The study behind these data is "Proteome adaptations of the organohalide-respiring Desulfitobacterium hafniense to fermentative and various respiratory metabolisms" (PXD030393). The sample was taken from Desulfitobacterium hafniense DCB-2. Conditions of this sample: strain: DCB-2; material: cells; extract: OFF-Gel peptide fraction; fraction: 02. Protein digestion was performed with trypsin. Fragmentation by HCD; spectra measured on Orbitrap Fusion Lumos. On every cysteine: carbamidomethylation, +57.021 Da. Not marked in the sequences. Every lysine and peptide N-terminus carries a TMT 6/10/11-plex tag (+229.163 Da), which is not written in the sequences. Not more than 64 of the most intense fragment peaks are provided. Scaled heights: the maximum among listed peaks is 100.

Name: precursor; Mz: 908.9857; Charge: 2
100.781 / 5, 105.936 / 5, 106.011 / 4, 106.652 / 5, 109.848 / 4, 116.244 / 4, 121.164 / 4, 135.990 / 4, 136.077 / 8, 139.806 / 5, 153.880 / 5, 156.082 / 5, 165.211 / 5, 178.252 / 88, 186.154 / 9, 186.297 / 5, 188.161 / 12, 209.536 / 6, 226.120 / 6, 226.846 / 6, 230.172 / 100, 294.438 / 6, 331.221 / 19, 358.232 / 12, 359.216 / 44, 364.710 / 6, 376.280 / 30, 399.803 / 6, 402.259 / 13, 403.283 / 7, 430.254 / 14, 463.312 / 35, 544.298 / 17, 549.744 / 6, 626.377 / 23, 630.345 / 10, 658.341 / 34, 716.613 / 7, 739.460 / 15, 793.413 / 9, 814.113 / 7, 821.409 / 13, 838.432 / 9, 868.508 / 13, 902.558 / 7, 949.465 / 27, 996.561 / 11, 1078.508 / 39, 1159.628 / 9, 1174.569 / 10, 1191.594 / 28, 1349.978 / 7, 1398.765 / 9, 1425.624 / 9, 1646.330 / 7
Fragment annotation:
376.280	y1+
463.312	y2+
626.377	y3+
739.460	y4+
868.508	y5+
996.561	y6+
1159.628	y7+
359.216	b1+
430.254	b2+
544.298	b3+
658.341	b4+
821.409	b5+
949.465	b6+
1078.508	b7+
1191.594	b8+
1174.569	b8-NH3+
331.221	a1+
402.259	a2+
630.345	a4+
793.413	a5+
136.077	immonium Y
230.172	whole tag
Shortlist:
#1 EANNYQELYSK	99%
Monoisotopic mass: 1815.9409 Da; Precursor mass error: +8.8 ppm; Bond coverage: 10 of 10; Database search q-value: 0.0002; Protein match: REase associating with pPIWI RE domain-containing protein (Dhaf_0645, B8FVS4); Location: 122-132; Measured neutral mass: 1815.957 Da